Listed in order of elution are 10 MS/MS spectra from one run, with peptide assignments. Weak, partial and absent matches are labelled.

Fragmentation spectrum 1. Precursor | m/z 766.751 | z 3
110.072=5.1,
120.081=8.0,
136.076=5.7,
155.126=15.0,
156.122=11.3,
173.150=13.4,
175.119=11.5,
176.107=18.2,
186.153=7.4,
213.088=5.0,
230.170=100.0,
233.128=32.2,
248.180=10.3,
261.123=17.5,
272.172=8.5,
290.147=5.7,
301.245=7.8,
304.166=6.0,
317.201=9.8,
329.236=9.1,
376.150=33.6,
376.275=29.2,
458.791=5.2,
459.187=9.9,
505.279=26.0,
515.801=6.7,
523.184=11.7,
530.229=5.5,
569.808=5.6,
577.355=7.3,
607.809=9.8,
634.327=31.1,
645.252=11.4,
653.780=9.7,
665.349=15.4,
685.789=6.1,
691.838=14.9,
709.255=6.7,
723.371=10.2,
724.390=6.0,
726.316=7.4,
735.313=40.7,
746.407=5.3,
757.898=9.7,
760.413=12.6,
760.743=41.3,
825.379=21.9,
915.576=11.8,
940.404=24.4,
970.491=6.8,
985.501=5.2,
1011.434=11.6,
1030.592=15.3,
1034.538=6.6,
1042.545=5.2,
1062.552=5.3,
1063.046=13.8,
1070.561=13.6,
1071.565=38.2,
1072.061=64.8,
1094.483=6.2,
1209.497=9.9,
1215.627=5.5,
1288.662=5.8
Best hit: [+229.1629]-VNK[+229.1629]DDEEFRESNK[+229.1629] via the M+1 peak
Match probability: 0.99
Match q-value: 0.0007 | Neutral mass: 2297.231 Da (M+1 peak)
Annotated peaks: y1+ 376.275 | y3+ 577.355 | y6++ 505.279 | y7++ 569.808 | y8++ 634.327 | y9++ 691.838 | b1+ 329.236 | b4+ 915.576 | b5+ 1030.592 | b5++ 515.801 | b7+ 1288.662 | a1+ 301.245 | p-H2O+++ 760.413 | p-NH3+++ 760.743 | immonium F 120.081 | intact tag 230.170

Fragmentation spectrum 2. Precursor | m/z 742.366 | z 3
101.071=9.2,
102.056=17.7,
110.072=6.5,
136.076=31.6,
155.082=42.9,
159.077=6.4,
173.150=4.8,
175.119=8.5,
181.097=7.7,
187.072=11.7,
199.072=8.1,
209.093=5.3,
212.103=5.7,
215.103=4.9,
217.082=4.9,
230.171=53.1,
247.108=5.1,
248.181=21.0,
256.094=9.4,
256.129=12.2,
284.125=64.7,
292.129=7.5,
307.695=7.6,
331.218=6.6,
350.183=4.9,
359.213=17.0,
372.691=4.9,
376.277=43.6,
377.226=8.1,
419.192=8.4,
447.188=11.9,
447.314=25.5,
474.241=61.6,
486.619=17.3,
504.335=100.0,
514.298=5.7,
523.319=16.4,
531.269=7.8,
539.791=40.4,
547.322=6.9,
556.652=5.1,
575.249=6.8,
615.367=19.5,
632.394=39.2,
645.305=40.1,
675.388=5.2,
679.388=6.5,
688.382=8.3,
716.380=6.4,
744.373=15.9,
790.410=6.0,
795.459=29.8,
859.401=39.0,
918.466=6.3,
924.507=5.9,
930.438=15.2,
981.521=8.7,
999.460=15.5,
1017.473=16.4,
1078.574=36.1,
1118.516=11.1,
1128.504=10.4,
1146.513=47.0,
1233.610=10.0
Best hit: [+229.1629]-EN[+0.9840]GNVDASEPGEYQGAK[+229.1629] via the M+1 peak
Match probability: 0.90
Protein: SPARC (SPARCL1, A0A8P0PH25) | Neutral mass: 2224.076 Da (M+1 peak)
Annotated peaks: y1+ 376.277 | y2+ 447.314 | y3+ 504.335 | y4+ 632.394 | y5+ 795.459 | y6+ 924.507 | y7+ 981.521 | y8+ 1078.574 | y8++ 539.791 | b1+ 359.213 | b2+ 474.241 | b4+ 645.305 | b5+ 744.373 | b6+ 859.401 | b7+ 930.438 | b8+ 1017.473 | b9+ 1146.513 | y4-NH3+ 615.367 | b8-H2O+ 999.460 | b9-H2O+ 1128.504 | a1+ 331.218 | a5+ 716.380 | a9+ 1118.516 | internal PG 155.082 | internal AS 159.077 | internal DA 187.072 | internal SE-H2O 199.072 | internal VD 215.103 | internal SE 217.082 | internal EPG 284.125 | internal YQ 292.129 | internal PGEY 447.188 | internal PGEYQ 575.249 | immonium Q 101.071 | immonium E 102.056 | immonium Y 136.076 | intact tag 230.171

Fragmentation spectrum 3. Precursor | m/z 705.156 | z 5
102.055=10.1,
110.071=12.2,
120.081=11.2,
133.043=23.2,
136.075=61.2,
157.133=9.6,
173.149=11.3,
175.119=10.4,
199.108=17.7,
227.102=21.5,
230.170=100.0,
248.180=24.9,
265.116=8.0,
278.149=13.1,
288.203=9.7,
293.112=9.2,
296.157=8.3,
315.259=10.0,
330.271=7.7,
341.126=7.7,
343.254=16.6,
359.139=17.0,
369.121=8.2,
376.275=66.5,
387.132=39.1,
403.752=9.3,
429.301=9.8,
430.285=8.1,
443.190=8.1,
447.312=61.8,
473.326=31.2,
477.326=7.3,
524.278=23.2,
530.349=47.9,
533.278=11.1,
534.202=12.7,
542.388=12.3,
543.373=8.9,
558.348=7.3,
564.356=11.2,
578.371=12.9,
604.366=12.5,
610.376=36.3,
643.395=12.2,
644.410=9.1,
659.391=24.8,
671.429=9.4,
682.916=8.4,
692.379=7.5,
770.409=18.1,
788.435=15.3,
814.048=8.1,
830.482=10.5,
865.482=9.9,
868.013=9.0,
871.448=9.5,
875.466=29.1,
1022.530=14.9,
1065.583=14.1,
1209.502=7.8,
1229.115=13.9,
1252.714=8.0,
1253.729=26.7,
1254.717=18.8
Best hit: LAK[+229.1629]EYEATLEK[+229.1629]C[+57.0215]C[+57.0215]ATDDPPTC[+57.0215]YAK[+229.1629]
Match probability: 0.90
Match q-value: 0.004 | Protein: Albumin (ALB, P49822) | Neutral mass: 3520.744 Da
Annotated peaks: y1+ 376.275 | y2+ 447.312 | y3+ 610.376 | y4+ 770.409 | y5+ 871.448 | y7++ 533.278 | b3+ 542.388 | b4+ 671.429 | b11++ 868.013 | b17++ 1229.115 | y2-H2O+ 429.301 | y2-NH3+ 430.285 | y7-H2O++ 524.278 | a2+ 157.133 | internal PTC[+57.0215]-H2O 341.126 | internal PTC[+57.0215] 359.139 | internal AK[+229.1629]E 558.348 | immonium E 102.055 | immonium C(cam) 133.043 | immonium Y 136.075 | intact tag 230.170

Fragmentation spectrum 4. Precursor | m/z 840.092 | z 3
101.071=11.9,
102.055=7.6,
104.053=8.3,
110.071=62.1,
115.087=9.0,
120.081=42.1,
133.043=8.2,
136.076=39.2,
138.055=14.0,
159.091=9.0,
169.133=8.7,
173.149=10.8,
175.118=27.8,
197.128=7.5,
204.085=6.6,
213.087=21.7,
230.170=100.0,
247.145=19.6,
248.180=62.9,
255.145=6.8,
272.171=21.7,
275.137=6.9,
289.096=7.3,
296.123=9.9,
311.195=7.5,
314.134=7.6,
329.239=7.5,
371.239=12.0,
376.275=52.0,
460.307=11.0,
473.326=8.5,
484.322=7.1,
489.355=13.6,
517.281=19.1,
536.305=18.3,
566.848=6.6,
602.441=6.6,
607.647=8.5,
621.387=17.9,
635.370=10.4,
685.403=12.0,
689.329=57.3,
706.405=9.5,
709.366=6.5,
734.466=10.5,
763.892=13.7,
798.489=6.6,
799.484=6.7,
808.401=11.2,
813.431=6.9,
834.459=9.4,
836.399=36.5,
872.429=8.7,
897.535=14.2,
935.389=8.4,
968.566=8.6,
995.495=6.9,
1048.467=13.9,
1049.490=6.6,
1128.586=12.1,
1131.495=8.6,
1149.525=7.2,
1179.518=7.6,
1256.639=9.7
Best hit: [+229.1629]-TADGDFPN[+0.9840]TIQC[+57.0215]AYIHLVPR
Match probability: 0.95
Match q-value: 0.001 | Neutral mass: 2517.254 Da
Annotated peaks: y1+ 175.118 | y2+ 272.171 | y3+ 371.239 | y4+ 484.322 | y5+ 621.387 | y5++ 311.195 | y6+ 734.466 | y7+ 897.535 | y8+ 968.566 | y9+ 1128.586 | b3+ 517.281 | b5+ 689.329 | b6+ 836.399 | b8+ 1048.467 | b9+ 1149.525 | y2-NH3+ 255.145 | a6+ 808.401 | internal VP-CO 169.133 | internal VP 197.128 | internal PN[+0.9840] 213.087 | internal QC[+57.0215] 289.096 | internal PN[+0.9840]T-H2O 296.123 | internal PN[+0.9840]T 314.134 | immonium Q 101.071 | immonium H 110.071 | immonium F 120.081 | immonium C(cam) 133.043 | immonium Y 136.076 | intact tag 230.170

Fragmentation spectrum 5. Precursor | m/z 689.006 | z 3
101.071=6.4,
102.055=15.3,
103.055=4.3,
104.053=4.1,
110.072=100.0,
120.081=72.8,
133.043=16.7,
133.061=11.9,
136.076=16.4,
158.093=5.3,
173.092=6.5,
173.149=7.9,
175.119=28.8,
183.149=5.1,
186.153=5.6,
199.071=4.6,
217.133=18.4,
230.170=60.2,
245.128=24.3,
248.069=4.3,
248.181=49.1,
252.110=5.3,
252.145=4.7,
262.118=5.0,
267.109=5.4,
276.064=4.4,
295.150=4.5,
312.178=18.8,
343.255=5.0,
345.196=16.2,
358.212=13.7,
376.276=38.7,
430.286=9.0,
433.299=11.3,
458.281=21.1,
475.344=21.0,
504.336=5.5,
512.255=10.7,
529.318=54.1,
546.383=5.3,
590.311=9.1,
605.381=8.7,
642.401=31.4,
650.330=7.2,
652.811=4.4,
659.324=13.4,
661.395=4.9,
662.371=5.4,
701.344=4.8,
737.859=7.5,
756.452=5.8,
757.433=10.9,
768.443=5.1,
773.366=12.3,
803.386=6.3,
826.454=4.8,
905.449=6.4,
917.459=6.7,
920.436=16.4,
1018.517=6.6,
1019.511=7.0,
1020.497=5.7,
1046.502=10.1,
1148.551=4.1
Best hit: [+229.1629]-DIAIN[+0.9840]C[+57.0215]EVFNFAEHR
Match probability: 0.99
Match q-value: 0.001 | Neutral mass: 2063.996 Da
Annotated peaks: y1+ 175.119 | y2+ 312.178 | y4+ 512.255 | y5+ 659.324 | y6+ 773.366 | y7+ 920.436 | y8+ 1019.511 | y9+ 1148.551 | b1+ 345.196 | b2+ 458.281 | b3+ 529.318 | b4+ 642.401 | b5+ 757.433 | b6+ 917.459 | b7+ 1046.502 | y1-NH3+ 158.093 | y2-NH3+ 295.150 | a2+ 430.286 | internal N[+0.9840]C[+57.0215]-CO 248.069 | internal FN 262.118 | internal EH 267.109 | internal N[+0.9840]C[+57.0215] 276.064 | immonium E 102.055 | immonium H 110.072 | immonium F 120.081 | immonium C(cam) 133.043 | intact tag 230.170

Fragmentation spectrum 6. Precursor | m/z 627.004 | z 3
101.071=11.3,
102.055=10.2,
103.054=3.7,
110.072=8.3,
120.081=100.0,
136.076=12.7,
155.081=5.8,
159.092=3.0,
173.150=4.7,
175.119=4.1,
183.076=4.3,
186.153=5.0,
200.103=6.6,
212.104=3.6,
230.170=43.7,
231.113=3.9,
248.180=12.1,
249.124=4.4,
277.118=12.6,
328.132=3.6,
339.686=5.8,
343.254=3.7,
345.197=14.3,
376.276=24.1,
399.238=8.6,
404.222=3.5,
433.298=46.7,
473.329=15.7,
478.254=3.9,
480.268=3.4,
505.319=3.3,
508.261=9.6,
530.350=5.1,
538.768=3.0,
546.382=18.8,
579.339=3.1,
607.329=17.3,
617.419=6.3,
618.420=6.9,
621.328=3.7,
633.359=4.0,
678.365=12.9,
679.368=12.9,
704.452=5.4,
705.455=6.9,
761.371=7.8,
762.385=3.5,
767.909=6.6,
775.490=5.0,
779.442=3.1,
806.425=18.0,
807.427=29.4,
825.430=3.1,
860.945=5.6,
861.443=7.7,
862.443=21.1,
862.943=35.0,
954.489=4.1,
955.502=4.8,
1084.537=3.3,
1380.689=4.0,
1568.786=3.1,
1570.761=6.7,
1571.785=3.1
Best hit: [+229.1629]-DYVAQFEASALGK[+229.1629] and a sodium ion in place of a proton (+21.982 Da), position not fixed by the fragments
Match probability: 0.90
Neutral mass: 1877.990 Da
Annotated peaks: y1+ 376.276 | y2+ 433.298 | y3+ 546.382 | y4+ 617.419 | y5+ 704.452 | y6+ 775.490 | y12++ 767.909 | b1+ 345.197 | b2+ 508.261 | b3+ 607.329 | b4+ 678.365 | b5+ 806.425 | a2+ 480.268 | a3+ 579.339 | p-NH3+++ 621.328 | internal AQ 200.103 | immonium Q 101.071 | immonium F 120.081 | immonium Y 136.076 | intact tag 230.170

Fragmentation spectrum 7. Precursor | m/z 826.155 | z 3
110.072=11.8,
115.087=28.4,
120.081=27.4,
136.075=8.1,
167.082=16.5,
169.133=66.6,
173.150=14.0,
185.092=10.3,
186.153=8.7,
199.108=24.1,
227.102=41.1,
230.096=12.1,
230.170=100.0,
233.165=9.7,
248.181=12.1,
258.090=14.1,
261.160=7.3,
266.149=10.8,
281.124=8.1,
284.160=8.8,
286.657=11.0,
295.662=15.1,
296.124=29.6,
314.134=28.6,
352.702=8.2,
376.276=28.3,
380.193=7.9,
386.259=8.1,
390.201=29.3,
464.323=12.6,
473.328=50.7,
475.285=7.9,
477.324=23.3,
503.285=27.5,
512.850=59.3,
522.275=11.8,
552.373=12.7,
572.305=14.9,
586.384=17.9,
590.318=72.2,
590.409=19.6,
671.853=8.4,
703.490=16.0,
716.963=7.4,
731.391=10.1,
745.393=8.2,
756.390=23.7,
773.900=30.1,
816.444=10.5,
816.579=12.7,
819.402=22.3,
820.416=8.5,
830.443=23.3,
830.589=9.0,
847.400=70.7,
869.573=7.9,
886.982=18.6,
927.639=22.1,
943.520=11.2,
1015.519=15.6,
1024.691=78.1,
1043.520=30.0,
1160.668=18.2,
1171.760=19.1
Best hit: [+229.1629]-YEYGK[+229.1629]ENFGILLLTK[+229.1629] via the M+1 peak
Match probability: 0.99
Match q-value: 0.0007 | Neutral mass: 2475.443 Da (M+1 peak)
Annotated peaks: y1+ 376.276 | y2+ 477.324 | y3+ 590.409 | y4+ 703.490 | y5+ 816.579 | b2+ 522.275 | b7++ 671.853 | b8++ 745.393 | b9++ 773.900 | b10++ 830.443 | b11++ 886.982 | b12++ 943.520 | immonium F 120.081 | immonium Y 136.075 | intact tag 230.170

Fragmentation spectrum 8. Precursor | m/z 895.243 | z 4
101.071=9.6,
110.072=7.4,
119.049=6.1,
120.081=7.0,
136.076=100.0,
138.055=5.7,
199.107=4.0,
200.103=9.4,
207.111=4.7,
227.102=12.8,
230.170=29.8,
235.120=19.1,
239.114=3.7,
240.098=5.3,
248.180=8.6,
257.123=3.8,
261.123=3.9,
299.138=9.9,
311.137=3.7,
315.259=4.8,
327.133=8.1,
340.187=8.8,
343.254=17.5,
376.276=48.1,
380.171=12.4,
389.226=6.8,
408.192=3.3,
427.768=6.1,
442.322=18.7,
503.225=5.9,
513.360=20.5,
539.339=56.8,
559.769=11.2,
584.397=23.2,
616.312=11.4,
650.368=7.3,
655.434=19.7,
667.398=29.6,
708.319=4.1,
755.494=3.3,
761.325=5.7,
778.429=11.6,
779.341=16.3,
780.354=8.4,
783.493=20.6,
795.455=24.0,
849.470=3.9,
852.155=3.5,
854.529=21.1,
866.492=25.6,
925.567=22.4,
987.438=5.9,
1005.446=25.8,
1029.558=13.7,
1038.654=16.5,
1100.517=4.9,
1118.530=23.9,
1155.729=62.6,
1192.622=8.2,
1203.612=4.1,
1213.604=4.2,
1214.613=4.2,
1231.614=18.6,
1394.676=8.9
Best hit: [+229.1629]-LAAVAAGAFRGLQQLDM[+15.9949]LDLSN[+0.9840]NSLTSVPK[+229.1629] via the M+2 peak
Match probability: 0.25
Alternatives: [+229.1629]-LAAVAAGAFRGLQQLDM[+15.9949]LDLSNN[+0.9840]SLTSVPK[+229.1629] via the M+2 peak (confidence 0.20); [+229.1629]-LAAVAAGAFRGLQ[+0.9840]QLDM[+15.9949]LDLSNNSLTSVPK[+229.1629] via the M+2 peak (confidence 0.05); [+229.1629]-LAAVAAGAFRGLQQ[+0.9840]LDM[+15.9949]LDLSNNSLTSVPK[+229.1629] via the M+2 peak (confidence 0.05)
Neutral mass: 3576.943 Da (M+2 peak)
Annotated peaks, taking the likeliest candidate: y1+ 376.276 | b1+ 343.254 | b4+ 584.397 | b5+ 655.434 | b7+ 783.493 | b8+ 854.529 | a1+ 315.259 | a7+ 755.494 | immonium Q 101.071 | immonium F 120.081 | intact tag 230.170

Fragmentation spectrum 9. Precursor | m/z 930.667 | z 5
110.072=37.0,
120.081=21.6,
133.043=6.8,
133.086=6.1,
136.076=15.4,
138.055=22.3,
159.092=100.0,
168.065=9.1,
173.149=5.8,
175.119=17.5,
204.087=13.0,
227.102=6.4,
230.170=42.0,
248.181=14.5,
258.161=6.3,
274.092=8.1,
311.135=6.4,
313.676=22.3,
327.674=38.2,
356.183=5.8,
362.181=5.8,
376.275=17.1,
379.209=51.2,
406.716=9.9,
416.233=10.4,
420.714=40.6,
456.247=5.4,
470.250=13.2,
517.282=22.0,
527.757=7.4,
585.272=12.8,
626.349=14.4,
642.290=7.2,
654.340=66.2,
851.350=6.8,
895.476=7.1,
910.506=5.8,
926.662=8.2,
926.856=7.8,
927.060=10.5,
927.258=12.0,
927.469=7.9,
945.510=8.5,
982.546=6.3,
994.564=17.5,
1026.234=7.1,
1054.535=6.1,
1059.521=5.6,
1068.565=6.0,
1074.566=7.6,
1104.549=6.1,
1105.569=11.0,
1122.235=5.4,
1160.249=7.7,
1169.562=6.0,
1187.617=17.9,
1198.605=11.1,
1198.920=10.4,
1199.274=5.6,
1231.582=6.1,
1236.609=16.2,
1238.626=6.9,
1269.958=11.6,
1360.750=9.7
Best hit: [+229.1629]-GETHWVDDNC[+57.0215]EEIK[+229.1629]TPEC[+57.0215]PAGFVRPPLIIFSVDGFR via the M+3 peak
Match probability: 0.60
Alternatives: [+229.1629]-GETHWVDDN[+0.9840]C[+57.0215]EEIK[+229.1629]TPEC[+57.0215]PAGFVRPPLIIFSVDGFR via the M+2 peak (confidence 0.35)
Deamidation and a 13C precursor both add about 1 Da.
Protein: Autotaxin (ENPP2, A0A8C0YTW1) | Neutral mass: 4648.299 Da (M+3 peak)
Annotated peaks, taking the likeliest candidate: y1+ 175.119 | y3+ 379.209 | y12+ 1360.750 | y16++ 910.506 | y18++ 994.564 | y19++ 1074.566 | y21++ 1187.617 | y24+++ 982.546 | y26+++ 1068.565 | y30+++ 1236.609 | b2+ 416.233 | b3+ 517.282 | b4+ 654.340 | b4++ 327.674 | b5++ 420.714 | b6++ 470.250 | b7+ 1054.535 | b7++ 527.757 | b8+ 1169.562 | b8++ 585.272 | b9++ 642.290 | b12++ 851.350 | b27+++ 1198.605 | y3-NH3+ 362.181 | a4+ 626.349 | p-NH3^5 926.662 | internal PE 227.102 | immonium H 110.072 | immonium F 120.081 | immonium C(cam) 133.043 | immonium W 159.092 | intact tag 230.170 | p-NH3^5 M+1 926.856 | p-NH3^5 M+2 927.060 | p-NH3^5 M+3 927.258

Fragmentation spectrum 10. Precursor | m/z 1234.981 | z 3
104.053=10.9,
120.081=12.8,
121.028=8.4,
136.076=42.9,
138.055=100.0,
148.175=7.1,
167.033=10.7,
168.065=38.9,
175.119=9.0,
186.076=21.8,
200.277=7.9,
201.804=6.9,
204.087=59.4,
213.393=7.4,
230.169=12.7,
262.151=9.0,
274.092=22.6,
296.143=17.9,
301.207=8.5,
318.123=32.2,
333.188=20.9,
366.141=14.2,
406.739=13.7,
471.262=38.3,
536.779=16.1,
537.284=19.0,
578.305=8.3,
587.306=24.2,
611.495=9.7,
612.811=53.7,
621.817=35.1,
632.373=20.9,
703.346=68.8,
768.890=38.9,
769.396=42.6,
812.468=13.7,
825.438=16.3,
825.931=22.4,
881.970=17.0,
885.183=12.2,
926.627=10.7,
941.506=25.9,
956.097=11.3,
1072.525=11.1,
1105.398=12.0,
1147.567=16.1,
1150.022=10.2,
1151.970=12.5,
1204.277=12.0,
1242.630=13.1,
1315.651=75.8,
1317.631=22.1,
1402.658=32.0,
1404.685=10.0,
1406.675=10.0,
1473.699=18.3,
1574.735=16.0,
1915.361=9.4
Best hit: [+229.1629]-APSVEVEMTSYLLLAYLTASP[+15.9949]APSSEDLSVASR via the M+3 peak
Match probability: 0.80
Alternatives: [+229.1629]-APSVEVEMTSYLLLAYLTASPAP[+15.9949]SSEDLSVASR via the M+3 peak (confidence 0.05)
Localization is not certain.
Neutral mass: 3701.921 Da (M+3 peak)
Annotated peaks, taking the likeliest candidate: y1+ 175.119 | y2+ 262.151 | y3+ 333.188 | y6+ 632.373 | y11+ 1147.567 | b1+ 301.207 | b6+ 812.468 | b7+ 941.506 | b10-H2O+ 1242.630 | immonium M 104.053 | immonium Y 136.076 | intact tag 230.169

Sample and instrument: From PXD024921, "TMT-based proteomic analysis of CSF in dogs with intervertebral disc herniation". Sample organism: Canis lupus familiaris. CSF proteins (35 µg) reduced, alkylated, acetone-precipitated, trypsin-digested, TMT 10-plex labelled with pooled internal standard (131); nano-LC on 50 cm PepMap C18, 120 min gradient, Q Exactive Plus positive DDA Top8. Sample conditions: material: cerebrospinal fluid; multiplexed groups: intervertebral disc herniation and healthy control, with pooled internal standard. Proteolysis was carried out with trypsin. Data were collected on Q Exactive Plus.